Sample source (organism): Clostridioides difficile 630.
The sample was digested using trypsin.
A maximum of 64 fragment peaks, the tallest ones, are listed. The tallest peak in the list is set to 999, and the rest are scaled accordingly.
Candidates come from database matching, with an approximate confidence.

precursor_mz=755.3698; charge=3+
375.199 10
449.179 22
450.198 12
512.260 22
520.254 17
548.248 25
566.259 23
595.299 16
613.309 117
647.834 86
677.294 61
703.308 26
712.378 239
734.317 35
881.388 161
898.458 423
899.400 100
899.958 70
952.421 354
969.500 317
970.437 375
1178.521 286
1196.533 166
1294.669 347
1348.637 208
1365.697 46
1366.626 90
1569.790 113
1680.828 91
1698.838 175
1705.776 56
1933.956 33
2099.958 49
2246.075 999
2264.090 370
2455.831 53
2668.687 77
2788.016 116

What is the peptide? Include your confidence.
1) EAEHVEGFAPEVAWVTHGGNK [very high]

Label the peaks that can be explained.
y4	375.199
y5	512.260
y6	613.309
y7	712.378
y8	898.458
y9	969.500
y12	1294.669
y12++	647.834
y13	1365.697
y15	1569.790
y16	1698.838
b5	566.259
b8	899.400
b8++	450.198
b9	970.437
b11	1196.533
b13	1366.626
y6-H2O	595.299
y16-H2O	1680.828
b4-H2O	449.179
b5-H2O	548.248
b6-H2O	677.294
b7-H2O	734.317
b8-H2O	881.388
b9-H2O	952.421
b11-H2O	1178.521
b13-H2O	1348.637
b20-H2O	2099.958
p	2264.090

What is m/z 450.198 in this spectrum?
The peak at m/z 450.198 comes from b8++, that is, the first 8 residues (EAEHVEGF), charge 2+.

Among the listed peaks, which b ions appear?
b5, b8, b9, b11 and b13.

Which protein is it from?
Proline--tRNA ligase 2 (proS2, Q18CD7), residues 85 to 105.